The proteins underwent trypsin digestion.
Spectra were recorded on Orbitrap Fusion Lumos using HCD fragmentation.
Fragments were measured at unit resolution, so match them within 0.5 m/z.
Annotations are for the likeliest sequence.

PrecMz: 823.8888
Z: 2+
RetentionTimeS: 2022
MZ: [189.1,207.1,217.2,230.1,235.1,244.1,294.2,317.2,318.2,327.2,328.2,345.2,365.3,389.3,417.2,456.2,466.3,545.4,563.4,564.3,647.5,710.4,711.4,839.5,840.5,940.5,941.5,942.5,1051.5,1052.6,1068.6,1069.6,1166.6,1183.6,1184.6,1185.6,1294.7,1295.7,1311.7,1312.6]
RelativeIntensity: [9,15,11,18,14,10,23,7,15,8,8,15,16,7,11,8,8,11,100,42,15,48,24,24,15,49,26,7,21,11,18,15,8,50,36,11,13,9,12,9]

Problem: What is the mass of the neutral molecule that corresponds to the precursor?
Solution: With 1.00728 as the proton mass, (m/z − 1.00728) × 2 = 1645.763 Da.

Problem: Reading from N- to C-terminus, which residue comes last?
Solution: Lysine, written K.

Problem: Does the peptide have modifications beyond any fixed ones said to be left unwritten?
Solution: No.

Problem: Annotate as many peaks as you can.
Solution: 563.4 y5, 1183.6 y10, 940.5 y8, 710.4 y6, 564.3 y5+i, 1184.6 y10+i, 941.5 y8+i, 839.5 y7, 711.4 y6+i, 294.2 y2, 1051.5 y9-NH3, 1068.6 y9, 365.3 y3, 207.1 a2, 647.5 y11-H2O²⁺, 840.5 y7+i, 1069.6 y9+i, 318.2 b3-H2O, 235.1 b2, 1294.7 y11-NH3, 1311.7 y11, 217.2 b2-H2O, 545.4 y5-H2O, 1052.6 y9-NH3+i, 1312.6 y11+i, 1295.7 y11-NH3+i, 466.3 y4, 1166.6 y10-NH3

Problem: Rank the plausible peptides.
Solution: FSTQDQTEFPTAFK [firm]

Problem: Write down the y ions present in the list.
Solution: y2, y3, y4, y5, y6, y7, y8, y9, y10 and y11.

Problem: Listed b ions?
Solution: b2.

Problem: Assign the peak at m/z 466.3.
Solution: The m/z 466.3 peak is y4, meaning the last 4 residues (TAFK), charge 1+.